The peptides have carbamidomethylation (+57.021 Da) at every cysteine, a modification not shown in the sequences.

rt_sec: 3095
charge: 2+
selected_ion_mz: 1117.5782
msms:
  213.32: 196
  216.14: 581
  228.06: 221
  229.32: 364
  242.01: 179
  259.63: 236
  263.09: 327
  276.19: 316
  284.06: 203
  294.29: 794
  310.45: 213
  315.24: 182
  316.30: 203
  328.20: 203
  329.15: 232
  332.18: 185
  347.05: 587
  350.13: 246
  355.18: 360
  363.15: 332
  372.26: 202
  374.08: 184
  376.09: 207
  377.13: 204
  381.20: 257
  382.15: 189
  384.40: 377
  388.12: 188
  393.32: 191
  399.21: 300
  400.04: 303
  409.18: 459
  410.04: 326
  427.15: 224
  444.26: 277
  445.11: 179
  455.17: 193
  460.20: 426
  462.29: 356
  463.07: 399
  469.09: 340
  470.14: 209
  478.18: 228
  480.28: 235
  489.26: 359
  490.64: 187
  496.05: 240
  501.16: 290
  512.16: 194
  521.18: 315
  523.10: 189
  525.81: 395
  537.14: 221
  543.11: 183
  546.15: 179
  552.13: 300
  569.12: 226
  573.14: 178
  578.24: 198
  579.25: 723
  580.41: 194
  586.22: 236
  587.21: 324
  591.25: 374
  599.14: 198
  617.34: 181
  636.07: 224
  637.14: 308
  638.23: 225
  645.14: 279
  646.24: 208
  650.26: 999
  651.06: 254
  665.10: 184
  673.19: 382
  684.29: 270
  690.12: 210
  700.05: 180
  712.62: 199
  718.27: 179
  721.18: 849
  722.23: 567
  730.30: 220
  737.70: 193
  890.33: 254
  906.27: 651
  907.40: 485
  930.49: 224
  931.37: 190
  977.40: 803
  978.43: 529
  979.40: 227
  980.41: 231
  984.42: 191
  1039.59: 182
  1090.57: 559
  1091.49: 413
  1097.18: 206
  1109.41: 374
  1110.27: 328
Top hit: LDFSQVGNSPVIAGQAAGIDFK (99%)
Calculated monoisotopic mass: 2233.1379 Da
Bond coverage: 10 of 21
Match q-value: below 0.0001
From protein: Putative aliphatic sulfonates-binding protein (ssuA, P40400)
Residues: 84-105
Ion assignments: y6 at 650.26; y7 at 721.18; y10 at 977.40; y5 at 579.25; y9 at 906.27; y11 at 1090.57; y10 13C at 978.43; y9 13C at 907.40; y3 at 409.18; y11 13C at 1091.49; b4 at 463.07; b5 at 591.25; b7-17 at 730.30; b3 at 376.09; y5 13C at 580.41; b5-18 at 573.14

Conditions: The sample was sourced from Bacillus subtilis subsp. subtilis NCIB 3610 = ATCC 6051 = DSM 10. Sample conditions: strain: NCIB 3610; material: pellicle biofilm cells; time: 28 h. The peptides come from proteins digested with trypsin. Fragmentation | HCD. Fragment masses are of low resolution, good to about 0.5 m/z.